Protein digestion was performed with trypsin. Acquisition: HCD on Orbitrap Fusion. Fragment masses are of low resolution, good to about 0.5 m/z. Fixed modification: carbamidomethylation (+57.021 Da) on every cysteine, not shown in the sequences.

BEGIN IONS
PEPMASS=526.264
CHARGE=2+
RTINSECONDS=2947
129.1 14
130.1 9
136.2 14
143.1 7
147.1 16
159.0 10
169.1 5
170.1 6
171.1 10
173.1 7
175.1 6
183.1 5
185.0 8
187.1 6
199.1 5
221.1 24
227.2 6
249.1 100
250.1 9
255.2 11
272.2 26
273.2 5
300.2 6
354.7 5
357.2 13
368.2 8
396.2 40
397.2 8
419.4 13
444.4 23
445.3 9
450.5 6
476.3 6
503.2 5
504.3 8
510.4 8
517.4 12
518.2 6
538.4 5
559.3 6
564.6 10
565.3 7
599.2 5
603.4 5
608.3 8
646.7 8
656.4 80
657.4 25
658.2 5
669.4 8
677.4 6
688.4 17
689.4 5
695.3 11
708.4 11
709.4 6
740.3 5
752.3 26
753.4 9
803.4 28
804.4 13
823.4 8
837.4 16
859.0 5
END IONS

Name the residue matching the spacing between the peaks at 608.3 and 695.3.
The difference is 87.0, which corresponds to serine (S), residue mass 87.0.

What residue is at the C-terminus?
Lysine (K).

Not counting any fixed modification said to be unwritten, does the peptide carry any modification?
Yes, namely cyclisation to pyroglutamate on the N-terminus.

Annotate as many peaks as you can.
147.1 y1 +K; 357.2 y3 +PL; 444.4 y4 +S; 559.3 y5 +D; 656.4 y6 +P; 803.4 y7 +F; 249.1 b2 +(pyro)-QH; 396.2 b3 +F; 608.3 b5 +PD; 695.3 b6 +S; 129.1 y1-H2O; 677.4 b6-H2O; 221.1 a2; 368.2 a3; 517.4 p-H2O²⁺; 397.2 b3 isotope; 657.4 y6 isotope; 804.4 y7 isotope

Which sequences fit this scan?
#1 (pyro)-QHFPDSPLK: 0.99

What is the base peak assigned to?
m/z: 249.1 | Ion: b2 | Description: the first 2 residues (QH), charge 1+

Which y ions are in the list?
y1, y3, y4, y5, y6 and y7.